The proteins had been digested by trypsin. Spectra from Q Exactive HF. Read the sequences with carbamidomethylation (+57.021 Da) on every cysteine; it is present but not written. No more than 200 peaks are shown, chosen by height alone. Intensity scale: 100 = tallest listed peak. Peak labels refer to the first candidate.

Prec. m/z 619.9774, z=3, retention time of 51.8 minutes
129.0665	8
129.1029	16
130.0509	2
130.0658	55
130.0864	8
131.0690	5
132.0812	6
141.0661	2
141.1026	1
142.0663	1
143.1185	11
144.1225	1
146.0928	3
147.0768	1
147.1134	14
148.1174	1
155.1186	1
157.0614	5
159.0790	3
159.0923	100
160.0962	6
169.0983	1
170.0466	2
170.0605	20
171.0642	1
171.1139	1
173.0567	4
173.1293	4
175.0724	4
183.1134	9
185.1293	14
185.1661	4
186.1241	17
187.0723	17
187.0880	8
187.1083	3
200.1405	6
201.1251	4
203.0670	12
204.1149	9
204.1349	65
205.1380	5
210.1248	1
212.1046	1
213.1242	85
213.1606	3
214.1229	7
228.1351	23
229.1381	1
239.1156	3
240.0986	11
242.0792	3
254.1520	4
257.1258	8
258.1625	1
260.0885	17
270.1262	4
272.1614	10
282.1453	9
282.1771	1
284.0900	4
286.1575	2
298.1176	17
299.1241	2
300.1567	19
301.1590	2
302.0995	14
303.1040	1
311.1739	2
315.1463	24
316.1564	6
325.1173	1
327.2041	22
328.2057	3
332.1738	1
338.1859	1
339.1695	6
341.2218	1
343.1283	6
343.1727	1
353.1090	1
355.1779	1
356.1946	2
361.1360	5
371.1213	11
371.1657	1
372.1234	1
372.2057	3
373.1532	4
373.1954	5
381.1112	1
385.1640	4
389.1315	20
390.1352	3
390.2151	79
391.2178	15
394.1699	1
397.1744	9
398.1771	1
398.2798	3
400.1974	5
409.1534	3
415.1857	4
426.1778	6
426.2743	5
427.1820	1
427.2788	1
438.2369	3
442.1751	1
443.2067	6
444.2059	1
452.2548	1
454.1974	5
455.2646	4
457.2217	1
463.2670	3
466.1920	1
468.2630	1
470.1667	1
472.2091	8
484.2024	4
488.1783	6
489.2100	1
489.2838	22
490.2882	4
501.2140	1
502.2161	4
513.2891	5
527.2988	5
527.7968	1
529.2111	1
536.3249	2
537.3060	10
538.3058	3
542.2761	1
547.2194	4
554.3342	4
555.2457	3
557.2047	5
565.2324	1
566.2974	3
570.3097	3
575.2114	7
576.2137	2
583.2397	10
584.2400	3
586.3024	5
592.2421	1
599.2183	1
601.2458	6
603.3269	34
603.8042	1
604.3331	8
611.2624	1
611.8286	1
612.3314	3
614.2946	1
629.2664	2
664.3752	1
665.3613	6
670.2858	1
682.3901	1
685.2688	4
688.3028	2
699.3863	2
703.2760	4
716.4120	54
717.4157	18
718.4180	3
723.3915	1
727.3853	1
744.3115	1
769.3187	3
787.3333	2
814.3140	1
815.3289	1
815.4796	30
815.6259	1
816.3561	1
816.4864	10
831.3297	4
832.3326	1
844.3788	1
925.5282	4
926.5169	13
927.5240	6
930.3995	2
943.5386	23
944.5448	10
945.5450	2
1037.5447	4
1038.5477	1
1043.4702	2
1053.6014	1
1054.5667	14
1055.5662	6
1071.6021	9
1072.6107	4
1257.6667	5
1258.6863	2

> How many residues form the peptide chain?
Its length is 16 residues.

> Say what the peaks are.
- 129.1029: y1-H2O
- 130.0864: y1-NH3
- 147.1134: y1
- 148.1174: y1 13C
- 159.0923: W immonium
- 160.0962: W immonium 13C
- 173.0567: internal-DG
- 173.1293: internal-LS-CO
- 175.0724: internal-SD-CO
- 183.1134: internal-LS-H2O
- 185.1293: a2
- 185.1661: internal-VL-CO
- 186.1241: y2-H2O
- 187.0723: internal-GE
- 187.1083: y2-NH3
- 200.1405: internal-QV-CO
- 201.1251: internal-LS
- 203.0670: internal-SD
- 204.1349: y2
- 205.1380: y2 13C
- 213.1242: b2
- 213.1606: internal-VL
- 228.1351: internal-QV
- 229.1381: internal-QV 13C
- 242.0792: internal-SDG-H2O
- 257.1258: internal-QQ
- 258.1625: internal-VW-CO
- 260.0885: internal-SDG
- 272.1614: a3
- 282.1453: b3-H2O
- 284.0900: internal-DGE-H2O
- 286.1575: internal-VW
- 300.1567: b3
- 301.1590: b3 13C
- 302.0995: internal-DGE
- 303.1040: internal-DGE 13C
- 315.1463: internal-WQ
- 327.2041: internal-VLN
- 328.2057: internal-VLN 13C
- 341.2218: internal-QVL
- 356.1946: internal-QQV
- 372.2057: y3-H2O
- 373.1532: internal-GEW
- 389.1315: internal-SDGE
- 390.1352: internal-SDGE 13C
- 390.2151: y3
- 391.2178: y3 13C
- 397.1744: b4-H2O
- 398.1771: b4-H2O 13C
- 400.1974: internal-NVW
- 415.1857: b4
- 426.2743: internal-VLNV
- 427.2788: internal-VLNV 13C
- 443.2067: internal-WQQ
- 444.2059: internal-WQQ 13C
- 454.1974: b5-H2O
- 455.2646: internal-QVLN
- 457.2217: internal-NVWG
- 472.2091: b5
- 488.1783: internal-DGEW
- 489.2838: y4
- 490.2882: y4 13C
- 501.2140: internal-GEWQ
- 542.2761: internal-WQQV
- 583.2397: b6-H2O
- 584.2400: b6-H2O 13C
- 586.3024: y5-NH3
- 601.2458: b6
- 603.3269: y5
- 604.3331: y5 13C
- 699.3863: y6-NH3
- 716.4120: y6
- 717.4157: y6 13C
- 718.4180: y6 13C2
- 769.3187: b7-H2O
- 787.3333: b7
- 815.4796: y7
- 816.4864: y7 13C
- 926.5169: y8-NH3
- 927.5240: y8-NH3 13C
- 943.5386: y8
- 944.5448: y8 13C
- 945.5450: y8 13C2
- 1054.5667: y9-NH3
- 1055.5662: y9-NH3 13C
- 1071.6021: y9
- 1072.6107: y9 13C

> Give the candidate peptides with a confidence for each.
1) [+42.0106]-GLSDGEWQQVLNVWGK (prob. 0.99)

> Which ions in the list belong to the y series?
y1, y2, y3, y4, y5, y6, y7, y8 and y9.

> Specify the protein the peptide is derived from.
Myoglobin (MB, P68082, Equus caballus), residues 2 to 17.

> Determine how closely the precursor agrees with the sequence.
Error in ppm: +2.5 (calculated m/z 619.9758).

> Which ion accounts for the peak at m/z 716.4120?
The peak at m/z 716.4120 is the ion y6, which here means the last 6 residues (LNVWGK), charge 1+.